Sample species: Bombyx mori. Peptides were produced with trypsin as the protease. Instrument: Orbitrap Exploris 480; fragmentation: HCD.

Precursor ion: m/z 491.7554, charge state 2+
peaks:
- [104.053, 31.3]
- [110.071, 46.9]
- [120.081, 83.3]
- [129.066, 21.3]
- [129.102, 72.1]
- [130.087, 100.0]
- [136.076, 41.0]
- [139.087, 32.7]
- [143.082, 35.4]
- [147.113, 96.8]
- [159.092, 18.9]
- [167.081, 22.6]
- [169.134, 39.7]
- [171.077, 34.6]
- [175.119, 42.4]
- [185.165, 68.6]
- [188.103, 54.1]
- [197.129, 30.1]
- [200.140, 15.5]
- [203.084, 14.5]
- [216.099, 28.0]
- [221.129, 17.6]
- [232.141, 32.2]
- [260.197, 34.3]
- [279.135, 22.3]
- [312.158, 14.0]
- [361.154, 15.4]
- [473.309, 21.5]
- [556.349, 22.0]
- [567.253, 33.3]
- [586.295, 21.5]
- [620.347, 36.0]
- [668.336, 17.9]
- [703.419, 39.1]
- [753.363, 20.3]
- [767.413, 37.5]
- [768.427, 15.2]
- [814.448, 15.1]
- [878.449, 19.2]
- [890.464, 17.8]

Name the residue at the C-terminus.
Lysine, symbol K.

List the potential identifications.
NTFM[Oxidation]NVLK
Confidence: 99%

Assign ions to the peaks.
y(1) (147.113); y(2) (260.197); y(4) (473.309); y(5) (620.347); y(6) (767.413); b(2) (216.099); y(1)-18 (129.102); y(1)-17 (130.087); y(5)-64 (556.349); y(6)-64 (703.419); a(2) (188.103); int M[Oxidation]NV (361.154); imm M (104.053); imm F (120.081)

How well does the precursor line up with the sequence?
The m/z calculates to 491.7550, so the error is +0.9 ppm.

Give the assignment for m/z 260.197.
At m/z 260.197 the ion is y(2), which denotes the last 2 residues (LK), charge 1+.